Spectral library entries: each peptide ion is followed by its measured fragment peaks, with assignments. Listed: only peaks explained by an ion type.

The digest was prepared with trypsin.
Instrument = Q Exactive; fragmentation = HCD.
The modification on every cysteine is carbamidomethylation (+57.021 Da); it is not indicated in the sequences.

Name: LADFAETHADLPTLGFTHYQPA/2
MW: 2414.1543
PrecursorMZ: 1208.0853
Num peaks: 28
110.07 35 immonium H
187.11 25 y2
297.16 16 y3-H2O
300.16 11 b3
429.19 10 internal HYQ
530.23 11 internal THYQ
615.29 16 y5
857.42 11 a8
867.40 11 b8-H2O
885.41 29 b8
920.43 14 y8
956.45 24 b9
960.47 17 b18-H2O++
969.48 28 b18++
1051.01 37 b19++
1058.51 10 y19++
1071.48 52 b10
1106.04 12 b20-H2O++
1115.04 100 b20++
1184.56 58 b11
1199.58 21 precursor-NH3++
1231.61 35 y11
1459.72 13 y13
1495.76 12 b14
1530.77 18 y14
1667.83 15 y15
1782.87 10 b17-H2O
1800.90 13 b17
How sure: very strong

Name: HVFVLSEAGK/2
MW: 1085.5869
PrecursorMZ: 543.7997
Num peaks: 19
102.06 8 immonium E
110.07 100 immonium H
120.08 27 immonium F
129.10 24 y1-H2O
130.09 14 y1-NH3
147.11 24 y1
204.13 15 y2
209.14 79 a2
237.13 55 b2
247.14 7 internal VF
275.17 19 y3
366.19 12 b3-H2O
384.20 8 b3
483.28 7 b4
491.25 12 y5
604.33 15 y6
703.40 10 y7
850.47 62 y8
949.54 14 y9
How sure: very strong

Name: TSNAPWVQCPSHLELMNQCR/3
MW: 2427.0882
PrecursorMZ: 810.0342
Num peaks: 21
101.07 11 immonium Q
110.07 17 immonium H
158.09 11 y1-NH3
159.09 18 immonium W
161.09 11 a2
189.09 16 b2
275.13 25 a3
284.14 26 internal PW
303.13 30 b3
374.17 29 b4
692.83 14 y11++
772.85 20 y12++
821.38 11 y6
828.37 21 y13-NH3++
886.41 37 y14++
950.42 15 y7
979.45 21 y15++
1027.97 100 y16++
1063.50 21 y8
1384.65 26 y11
1544.67 13 y12
How sure: very strong

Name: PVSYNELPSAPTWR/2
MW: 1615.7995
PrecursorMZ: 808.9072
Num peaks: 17
169.13 36 a2
175.12 13 y1
187.11 14 internal VS
197.13 21 b2
244.09 6 internal NE
266.15 6 b3-H2O
284.16 15 b3
544.24 8 b5-NH3
559.30 11 y4
690.31 10 b6
803.40 8 b7
814.42 100 y7
927.51 22 y8
1056.55 11 y9
1170.59 19 y10
1333.65 11 y11
1420.69 30 y12
How sure: very strong